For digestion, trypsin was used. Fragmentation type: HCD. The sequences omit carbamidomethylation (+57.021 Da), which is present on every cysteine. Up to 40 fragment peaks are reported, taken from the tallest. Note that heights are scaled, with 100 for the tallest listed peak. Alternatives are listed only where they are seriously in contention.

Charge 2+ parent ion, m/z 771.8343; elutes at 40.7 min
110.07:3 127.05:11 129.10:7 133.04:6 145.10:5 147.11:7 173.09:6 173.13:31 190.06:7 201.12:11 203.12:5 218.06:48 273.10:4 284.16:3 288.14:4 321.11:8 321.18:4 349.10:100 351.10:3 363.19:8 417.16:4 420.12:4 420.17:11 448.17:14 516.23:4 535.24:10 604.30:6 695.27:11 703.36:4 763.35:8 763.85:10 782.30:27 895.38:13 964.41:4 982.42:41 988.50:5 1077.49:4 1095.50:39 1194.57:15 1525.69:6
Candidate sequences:
- CGMVLSLSCGDSEK (high, 99%)
PTMs: only the fixed ones | Precursor error: +1.1 ppm | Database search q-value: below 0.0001
Marked peaks:
110.07 3 unassigned
127.05 11 unassigned
129.10 7 y_1-H2O
133.04 6 a_1
145.10 5 unassigned
147.11 7 y_1
173.09 6 unassigned
173.13 31 unassigned
190.06 7 a_2
201.12 11 unassigned
203.12 5 unassigned
218.06 48 b_2
273.10 4 unassigned
284.16 3 unassigned
288.14 4 internal-GMV
321.11 8 a_3
321.18 4 unassigned
349.10 100 b_3
351.10 3 unassigned
363.19 8 y_3
417.16 4 unassigned
420.12 4 internal-SCGD
420.17 11 a_4
448.17 14 b_4
516.23 4 unassigned
535.24 10 y_5
604.30 6 unassigned
695.27 11 y_6
703.36 4 unassigned
763.35 8 unassigned
763.85 10 unassigned
782.30 27 y_7
895.38 13 y_8
964.41 4 y_9-H2O
982.42 41 y_9
988.50 5 unassigned
1077.49 4 y_10-H2O
1095.50 39 y_10
1194.57 15 y_11
1525.69 6 unassigned
Likely also present: TVTAEEGVPDGHMGLDVGPESSK (3+), giving b_2 201.12, y_3 321.18, y_6 604.30, y_7 703.36, y_10 988.50, y_15 1525.69